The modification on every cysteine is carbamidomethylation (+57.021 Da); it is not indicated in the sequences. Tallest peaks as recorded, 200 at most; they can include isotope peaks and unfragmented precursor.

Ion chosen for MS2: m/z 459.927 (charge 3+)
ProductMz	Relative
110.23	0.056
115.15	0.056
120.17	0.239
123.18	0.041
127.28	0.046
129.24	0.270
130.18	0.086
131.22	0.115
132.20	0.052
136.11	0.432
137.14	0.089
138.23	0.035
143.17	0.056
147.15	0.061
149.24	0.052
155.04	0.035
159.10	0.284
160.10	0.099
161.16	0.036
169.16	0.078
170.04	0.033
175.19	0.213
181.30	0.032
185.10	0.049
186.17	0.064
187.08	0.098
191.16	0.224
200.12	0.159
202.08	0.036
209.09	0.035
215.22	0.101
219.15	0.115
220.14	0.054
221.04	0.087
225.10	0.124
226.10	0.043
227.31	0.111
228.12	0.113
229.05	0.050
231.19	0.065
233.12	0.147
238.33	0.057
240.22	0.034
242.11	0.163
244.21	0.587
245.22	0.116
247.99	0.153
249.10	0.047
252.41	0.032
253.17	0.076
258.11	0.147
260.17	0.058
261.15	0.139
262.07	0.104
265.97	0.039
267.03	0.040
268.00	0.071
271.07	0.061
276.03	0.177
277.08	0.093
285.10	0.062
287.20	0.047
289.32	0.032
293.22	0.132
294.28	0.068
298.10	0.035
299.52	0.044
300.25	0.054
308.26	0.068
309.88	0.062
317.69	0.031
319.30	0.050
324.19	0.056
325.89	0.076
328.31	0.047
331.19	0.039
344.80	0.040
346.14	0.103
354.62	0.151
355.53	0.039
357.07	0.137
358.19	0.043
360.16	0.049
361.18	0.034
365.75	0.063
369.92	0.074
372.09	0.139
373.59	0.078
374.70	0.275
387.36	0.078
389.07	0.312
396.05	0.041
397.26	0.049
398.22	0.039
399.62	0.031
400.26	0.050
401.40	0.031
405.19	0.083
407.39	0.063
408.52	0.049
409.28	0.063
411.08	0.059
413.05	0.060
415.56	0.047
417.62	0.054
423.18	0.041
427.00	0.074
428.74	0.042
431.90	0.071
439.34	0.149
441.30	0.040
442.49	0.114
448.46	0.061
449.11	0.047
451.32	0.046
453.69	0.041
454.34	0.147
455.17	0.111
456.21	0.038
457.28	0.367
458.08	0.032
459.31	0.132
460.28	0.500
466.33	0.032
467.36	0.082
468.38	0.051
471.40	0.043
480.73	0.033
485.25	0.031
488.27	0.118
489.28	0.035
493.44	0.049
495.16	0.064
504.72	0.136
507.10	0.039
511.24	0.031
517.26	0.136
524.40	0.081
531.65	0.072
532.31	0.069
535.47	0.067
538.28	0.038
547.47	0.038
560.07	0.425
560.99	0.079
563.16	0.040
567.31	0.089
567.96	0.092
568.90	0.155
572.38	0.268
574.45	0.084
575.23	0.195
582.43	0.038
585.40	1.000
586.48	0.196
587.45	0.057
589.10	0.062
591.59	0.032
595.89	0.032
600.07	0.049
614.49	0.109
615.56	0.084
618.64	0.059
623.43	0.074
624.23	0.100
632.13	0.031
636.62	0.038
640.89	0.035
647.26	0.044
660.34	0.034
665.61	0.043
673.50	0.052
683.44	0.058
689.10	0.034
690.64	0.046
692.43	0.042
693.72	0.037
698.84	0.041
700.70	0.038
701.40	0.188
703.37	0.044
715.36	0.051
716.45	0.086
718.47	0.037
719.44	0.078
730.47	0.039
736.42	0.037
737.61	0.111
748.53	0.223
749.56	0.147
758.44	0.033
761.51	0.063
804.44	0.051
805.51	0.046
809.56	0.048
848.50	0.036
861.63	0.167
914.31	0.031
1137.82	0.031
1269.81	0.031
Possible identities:
* GAIQFLYPANRK (0.99)
Calculated mass: 1376.7565 Da; Backbone bonds with an ion: 6 of 11; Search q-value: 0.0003; Neutral mass: 1376.759 Da
Identified fragments: 120.17 = Imm-F, 129.24 = b2 or y1-H2O, 136.11 = Imm-Y, 147.15 = y1, 242.11 = b3, 454.34 = prec-H2O^3+, 488.27 = y4, 489.28 = y4 isotope, 517.26 = b5, 568.90 = y9^2+, 585.40 = y5, 586.48 = y5 isotope, 748.53 = y6, 861.63 = y7

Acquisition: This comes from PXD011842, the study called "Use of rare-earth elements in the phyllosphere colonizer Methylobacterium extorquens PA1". The biological material was derived from Methylorubrum extorquens PA1. Recorded for this sample: strain: PA1; material: bacterial cells; setting: in planta (Arabidopsis thaliana phyllosphere). enzyme=trypsin. Fragmentation by HCD; spectra measured on Orbitrap Fusion. Expect fragment mass errors of up to 0.5 m/z.